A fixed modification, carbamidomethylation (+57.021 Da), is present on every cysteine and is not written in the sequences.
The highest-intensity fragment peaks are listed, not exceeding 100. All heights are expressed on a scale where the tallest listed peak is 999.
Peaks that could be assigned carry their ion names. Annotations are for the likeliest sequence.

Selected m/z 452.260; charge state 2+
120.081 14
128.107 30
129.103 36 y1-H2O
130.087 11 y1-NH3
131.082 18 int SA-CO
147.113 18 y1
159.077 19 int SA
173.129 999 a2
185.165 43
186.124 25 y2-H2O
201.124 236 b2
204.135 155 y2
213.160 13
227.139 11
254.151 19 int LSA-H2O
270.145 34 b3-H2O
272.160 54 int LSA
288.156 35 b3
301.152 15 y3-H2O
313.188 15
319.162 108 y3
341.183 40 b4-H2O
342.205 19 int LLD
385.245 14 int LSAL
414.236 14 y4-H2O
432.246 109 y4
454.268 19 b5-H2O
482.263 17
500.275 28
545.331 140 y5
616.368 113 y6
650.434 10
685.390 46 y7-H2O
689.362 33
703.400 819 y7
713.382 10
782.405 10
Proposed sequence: SLSALLDGK (about even, 50%); or SLSAIIDGK (about even, 50%)
The I/L forms fit the peaks equally well.
Measured neutral mass: 902.505 Da

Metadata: The sample was taken from Homo sapiens. Precursor fragmentation: HCD.